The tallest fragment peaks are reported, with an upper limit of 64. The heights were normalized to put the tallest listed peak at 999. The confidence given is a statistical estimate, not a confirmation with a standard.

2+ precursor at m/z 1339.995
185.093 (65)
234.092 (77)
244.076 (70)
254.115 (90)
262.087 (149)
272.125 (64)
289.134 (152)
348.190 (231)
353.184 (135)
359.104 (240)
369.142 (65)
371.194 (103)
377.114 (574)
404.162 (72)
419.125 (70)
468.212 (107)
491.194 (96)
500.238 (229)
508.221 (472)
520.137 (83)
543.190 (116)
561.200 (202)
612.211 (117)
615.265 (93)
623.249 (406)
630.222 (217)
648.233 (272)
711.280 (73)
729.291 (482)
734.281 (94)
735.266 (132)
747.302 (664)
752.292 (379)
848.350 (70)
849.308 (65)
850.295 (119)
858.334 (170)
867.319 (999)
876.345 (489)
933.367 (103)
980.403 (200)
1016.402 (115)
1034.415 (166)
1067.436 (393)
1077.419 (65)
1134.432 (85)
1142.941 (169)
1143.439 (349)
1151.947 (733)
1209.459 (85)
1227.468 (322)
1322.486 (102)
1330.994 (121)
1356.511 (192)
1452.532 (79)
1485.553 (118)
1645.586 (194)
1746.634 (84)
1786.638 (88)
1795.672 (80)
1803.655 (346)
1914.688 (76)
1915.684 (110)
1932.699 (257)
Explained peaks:
185.09  int(PS)
234.09  a2
244.08  b2-H2O
254.12  int(PSS-H2O)
262.09  b2
272.13  int(PSS)
289.13  int(C(cam)K)
348.19  y3
359.10  b3-H2O
371.19  int(PSSV)
377.11  b3
404.16  int(DC(cam)K)
419.13  int(C(cam)EE)
491.19  y4-NH3
500.24  int(PSSVE)
508.22  y4
520.14  int(DEDC(cam))
543.19  b5-H2O
561.20  b5
623.25  y5
630.22  b6-H2O
648.23  b6
729.29  b7-H2O
734.28  y6-H2O
735.27  y6-NH3
747.30  b7
752.29  y6
848.35  a8
849.31  y7-H2O
850.30  y7-NH3
858.33  b8-H2O
867.32  y7
876.35  b8
933.37  b9
980.40  y8
1034.42  b10
1067.44  y9
1142.94  y20-H2O^2+
1143.44  y20-NH3^2+
1151.95  y20^2+
1209.46  y21^2+
1227.47  y10
1330.99  p-H2O^2+
1356.51  y11
1452.53  b13
1485.55  y12
1645.59  y13
1746.63  y14
1786.64  y15-NH3
1803.66  y15
1914.69  y16-H2O
1915.68  y16-NH3
1932.70  y16
Proposed sequence: C(cam)TDPSSVEGTC(cam)EEC(cam)SIDEDC(cam)KSN (0.99)
Mods: carbamidomethylation on C1, carbamidomethylation on C11, carbamidomethylation on C14 and carbamidomethylation on C20; Chemical formula: C100H159N29O49S4; Calculated mass: 2677.9724 Da; Share of listed intensity explained: 92%; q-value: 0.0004; From protein: Uromodulin (UMOD, P07911); Location: 287-309; Taxon: Homo sapiens; Neutral mass: 2677.975 Da; Stretches of unproven order: C1-T2, P4-S5, K21-N23

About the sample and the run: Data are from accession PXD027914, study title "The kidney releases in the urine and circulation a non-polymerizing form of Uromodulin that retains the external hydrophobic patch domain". Organism: Homo sapiens. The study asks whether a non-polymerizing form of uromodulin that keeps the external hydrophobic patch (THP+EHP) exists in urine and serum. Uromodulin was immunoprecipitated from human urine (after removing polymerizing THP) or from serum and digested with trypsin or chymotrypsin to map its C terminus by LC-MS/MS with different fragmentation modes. Conditions of this sample: method: Orbitrap Fusion Lumos, chymotrypsin digest, EThcD. Proteins were proteolysed with chymotrypsin. Fragmentation was carried out by HCD.